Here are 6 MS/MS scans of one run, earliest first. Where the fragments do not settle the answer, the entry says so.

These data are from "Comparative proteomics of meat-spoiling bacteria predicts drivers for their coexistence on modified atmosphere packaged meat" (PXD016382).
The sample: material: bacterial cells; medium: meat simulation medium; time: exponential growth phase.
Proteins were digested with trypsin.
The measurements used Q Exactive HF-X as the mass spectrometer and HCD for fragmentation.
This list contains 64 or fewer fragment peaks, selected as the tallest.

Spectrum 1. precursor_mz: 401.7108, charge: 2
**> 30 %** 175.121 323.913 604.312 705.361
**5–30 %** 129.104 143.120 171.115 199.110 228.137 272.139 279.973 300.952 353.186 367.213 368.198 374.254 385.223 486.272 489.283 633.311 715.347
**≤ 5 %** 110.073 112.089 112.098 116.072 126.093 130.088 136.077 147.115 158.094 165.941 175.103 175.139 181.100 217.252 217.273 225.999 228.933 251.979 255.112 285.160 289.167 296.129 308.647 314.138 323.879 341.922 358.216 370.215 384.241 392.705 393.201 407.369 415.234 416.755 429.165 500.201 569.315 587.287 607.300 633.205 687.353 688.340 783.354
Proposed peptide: PTDDAKR
Confidence: very high
Chemical formula: C32H55N11O13; Error: +11.2 ppm
Annotation: 112.089 is imm(R-NH3), 158.094 is y1-NH3, 171.115 is a2, 175.121 is y1, 181.100 is b2-H2O, 199.110 is b2, 296.129 is b3-H2O, 314.138 is b3, 353.186 is y6(2+), 374.254 is y3, 392.705 is p-H2O(2+), 393.201 is p-NH3(2+), 429.165 is b4, 489.283 is y4, 500.201 is b5, 587.287 is y5-NH3, 604.312 is y5, 687.353 is y6-H2O, 688.340 is y6-NH3, 705.361 is y6

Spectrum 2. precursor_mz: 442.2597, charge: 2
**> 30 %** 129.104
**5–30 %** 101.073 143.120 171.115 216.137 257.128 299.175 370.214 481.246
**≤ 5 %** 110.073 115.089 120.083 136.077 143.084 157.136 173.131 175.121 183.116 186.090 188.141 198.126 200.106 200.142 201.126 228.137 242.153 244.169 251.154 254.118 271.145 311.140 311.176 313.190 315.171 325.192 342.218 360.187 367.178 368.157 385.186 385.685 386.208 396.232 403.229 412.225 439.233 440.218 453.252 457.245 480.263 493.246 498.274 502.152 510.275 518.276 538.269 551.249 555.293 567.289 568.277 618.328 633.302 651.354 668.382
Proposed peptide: unidentified

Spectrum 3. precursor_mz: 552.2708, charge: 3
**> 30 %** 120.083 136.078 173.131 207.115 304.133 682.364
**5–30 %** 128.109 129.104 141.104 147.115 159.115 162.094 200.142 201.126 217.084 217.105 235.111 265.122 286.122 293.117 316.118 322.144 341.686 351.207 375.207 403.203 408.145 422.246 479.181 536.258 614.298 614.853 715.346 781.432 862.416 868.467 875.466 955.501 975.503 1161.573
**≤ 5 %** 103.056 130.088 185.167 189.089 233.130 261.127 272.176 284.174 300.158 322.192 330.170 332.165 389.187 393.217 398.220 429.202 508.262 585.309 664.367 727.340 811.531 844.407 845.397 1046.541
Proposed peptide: SIYEDALFTSENHK picked at isotope +1
Confidence: very high
Chemical formula: C73H108N18O26
Annotation: 120.083 is imm(F), 129.104 is y1-H2O, 130.088 is y1-NH3, 136.078 is imm(Y), 147.115 is y1, 173.131 is a2, 189.089 is int TS, 201.126 is b2, 217.084 is int SE, 265.122 is int YE-CO, 284.174 is y2, 293.117 is int YE, 300.158 is int DAL, 316.118 is int EDA, 398.220 is y3, 408.145 is int YED, 429.202 is int EDAL, 479.181 is int YEDA, 614.298 is y5, 715.346 is y6, 727.340 is y12(2+), 844.407 is y7-H2O, 845.397 is y7-NH3, 862.416 is y7, 975.503 is y8, 1046.541 is y9, 1161.573 is y10

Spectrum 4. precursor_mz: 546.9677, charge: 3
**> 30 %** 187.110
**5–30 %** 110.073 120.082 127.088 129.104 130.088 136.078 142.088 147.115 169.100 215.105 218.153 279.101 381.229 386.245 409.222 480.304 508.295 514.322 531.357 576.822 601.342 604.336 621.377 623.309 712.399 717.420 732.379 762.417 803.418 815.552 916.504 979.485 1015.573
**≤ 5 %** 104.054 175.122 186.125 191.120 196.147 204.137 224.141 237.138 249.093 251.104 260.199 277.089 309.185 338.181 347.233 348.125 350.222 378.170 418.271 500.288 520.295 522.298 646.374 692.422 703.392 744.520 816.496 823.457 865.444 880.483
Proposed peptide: DVASLHVIAMTNPAAK picked at isotope +1
Confidence: very high
Chemical formula: C71H120N20O22S; Protein: Nucleoside-diphosphate-sugar epimerase (C122C_1118, A0ABM9UZK0)
Annotation: 104.054 is imm(M), 110.073 is imm(H), 129.104 is y1-H2O, 130.088 is y1-NH3, 147.115 is y1, 169.100 is int PA, 187.110 is a2, 215.105 is b2, 218.153 is y2, 237.138 is int HV, 350.222 is int LHV, 386.245 is y4, 409.222 is int ASLH, 500.288 is y5, 508.295 is y10(2+), 576.822 is y11(2+), 601.342 is y6, 703.392 is y14-H2O(2+), 712.399 is y14(2+), 732.379 is y7, 803.418 is y8, 916.504 is y9, 1015.573 is y10

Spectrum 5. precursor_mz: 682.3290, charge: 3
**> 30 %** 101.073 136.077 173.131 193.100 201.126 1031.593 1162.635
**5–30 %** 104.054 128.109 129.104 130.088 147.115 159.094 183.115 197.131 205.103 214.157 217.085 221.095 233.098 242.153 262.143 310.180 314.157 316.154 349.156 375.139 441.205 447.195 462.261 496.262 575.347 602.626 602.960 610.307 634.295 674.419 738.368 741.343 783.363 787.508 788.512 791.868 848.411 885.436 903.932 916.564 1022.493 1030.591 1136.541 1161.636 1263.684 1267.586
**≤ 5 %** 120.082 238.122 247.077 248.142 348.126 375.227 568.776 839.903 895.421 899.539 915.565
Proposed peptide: GYQLTDVMNHFQNWYK picked at isotope +1
Confidence: very high
Chemical formula: C94H130N24O26S
Annotation: 101.073 is imm(Q), 104.054 is imm(M), 120.082 is imm(F), 129.104 is y1-H2O, 130.088 is y1-NH3, 136.077 is imm(Y), 147.115 is y1, 159.094 is imm(W), 193.100 is a2, 214.157 is int QL-CO, 217.085 is int TD, 221.095 is b2, 242.153 is int QL, 310.180 is y2, 316.154 is int TDV, 349.156 is b3, 447.195 is int TDVM, 496.262 is y3, 568.776 is y8(2+), 610.307 is y4, 634.295 is y9(2+), 738.368 is y5, 741.343 is y11(2+), 791.868 is y12(2+), 839.903 is y13-NH3(2+), 848.411 is y13(2+), 885.436 is y6, 903.932 is y14-NH3(2+), 1022.493 is y7, 1136.541 is y8, 1267.586 is y9

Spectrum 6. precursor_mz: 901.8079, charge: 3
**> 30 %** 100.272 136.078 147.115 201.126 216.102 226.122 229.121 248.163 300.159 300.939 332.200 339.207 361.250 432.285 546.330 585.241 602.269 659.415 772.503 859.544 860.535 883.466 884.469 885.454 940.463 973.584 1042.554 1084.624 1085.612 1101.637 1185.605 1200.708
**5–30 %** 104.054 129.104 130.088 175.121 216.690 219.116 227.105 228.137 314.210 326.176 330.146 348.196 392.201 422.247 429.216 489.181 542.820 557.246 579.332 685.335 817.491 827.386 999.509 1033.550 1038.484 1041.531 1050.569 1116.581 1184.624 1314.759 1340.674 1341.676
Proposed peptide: IDAMGNPQLTMNTNVQNSLLNALTK picked at isotope +2
Confidence: very high
Chemical formula: C113H193N33O39S2; Protein: dextransucrase (KIJ07_01180, A0ABS7V231)
Annotation: 104.054 is imm(M), 129.104 is y1-H2O, 130.088 is y1-NH3, 147.115 is y1, 201.126 is a2, 216.102 is int NT, 226.122 is int PQ, 228.137 is int VQ, 229.121 is b2, 248.163 is y2, 300.159 is b3, 314.210 is int SLL, 330.146 is int NTN, 339.207 is int PQL, 361.250 is y3, 429.216 is int NTNV, 432.285 is y4, 542.820 is y10-NH3(2+), 546.330 is y5, 585.241 is b6-NH3, 602.269 is b6, 659.415 is y6, 772.503 is y7, 827.386 is b8, 859.544 is y8, 940.463 is b9, 973.584 is y9, 1041.531 is b10, 1050.569 is y19(2+), 1084.624 is y10-NH3, 1101.637 is y10, 1200.708 is y11, 1314.759 is y12